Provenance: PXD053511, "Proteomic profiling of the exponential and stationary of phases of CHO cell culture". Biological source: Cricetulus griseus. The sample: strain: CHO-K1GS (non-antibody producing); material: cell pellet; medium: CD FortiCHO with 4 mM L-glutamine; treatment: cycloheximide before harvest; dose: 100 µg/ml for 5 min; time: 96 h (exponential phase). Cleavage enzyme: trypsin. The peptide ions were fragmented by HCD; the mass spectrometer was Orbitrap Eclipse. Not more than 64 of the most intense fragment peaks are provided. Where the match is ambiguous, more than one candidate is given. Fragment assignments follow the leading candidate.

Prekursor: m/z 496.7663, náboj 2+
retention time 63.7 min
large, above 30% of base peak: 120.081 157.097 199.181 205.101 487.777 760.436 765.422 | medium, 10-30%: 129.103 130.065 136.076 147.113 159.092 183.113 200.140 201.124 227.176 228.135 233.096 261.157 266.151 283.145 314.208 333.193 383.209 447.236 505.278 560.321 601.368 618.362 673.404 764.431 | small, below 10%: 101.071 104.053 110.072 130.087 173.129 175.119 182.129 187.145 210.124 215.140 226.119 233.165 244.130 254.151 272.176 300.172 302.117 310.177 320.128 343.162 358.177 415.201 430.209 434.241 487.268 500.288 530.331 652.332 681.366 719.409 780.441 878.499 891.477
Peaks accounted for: 104.053 Imm-M | 129.103 y1-H2O | 130.087 y1-NH3 | 147.113 y1 | 159.092 Imm-W | 205.101 a2 | 233.096 b2 | 244.130 y2-NH3 | 261.157 y2 | 302.117 b3-H2O | 314.208 internal SLL | 320.128 b3 | 415.201 b4-H2O | 430.209 y3-NH3 | 447.236 y3 | 500.288 internal SLLW | 560.321 y4 | 673.404 y5 | 760.436 y6 | 891.477 y7
Match: TMSLLWNK 99%
PTMs: none; Chemical formula: C45H73N11O12S; Share of listed intensity explained: 40%; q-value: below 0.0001; Protein: NADH-ubiquinone oxidoreductase chain 2 (NADH2, Q27PQ4); Residues: 229-236; Protein's organism: Cricetulus griseus